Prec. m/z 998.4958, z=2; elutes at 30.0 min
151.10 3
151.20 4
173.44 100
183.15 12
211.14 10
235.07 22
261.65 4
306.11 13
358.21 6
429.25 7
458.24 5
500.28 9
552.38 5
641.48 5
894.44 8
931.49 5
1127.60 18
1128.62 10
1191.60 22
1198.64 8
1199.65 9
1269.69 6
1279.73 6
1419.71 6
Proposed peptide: M[Oxidation]SAPIFAAPVTGTTLNM[Oxidation]GGK 0.60
Observed mass: 1994.977 Da
Interpreted peaks:
894.44 → y9
1191.60 → y12
235.07 → b2
306.11 → b3
458.24 → y5-CH4SO
931.49 → y10-CH4SO
1127.60 → y12-CH4SO
1198.64 → y13-CH4SO
1269.69 → y14-CH4SO
429.25 → int APIF
500.28 → int PIFAA

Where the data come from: Species: Clostridioides difficile 630. Experimental condition: strain: 630; material: cell lysate; extract: RNA-bait pull-down eluate (streptavidin beads). Protease: trypsin. Mass spectrometer: Orbitrap Fusion. Fragmentation method: HCD.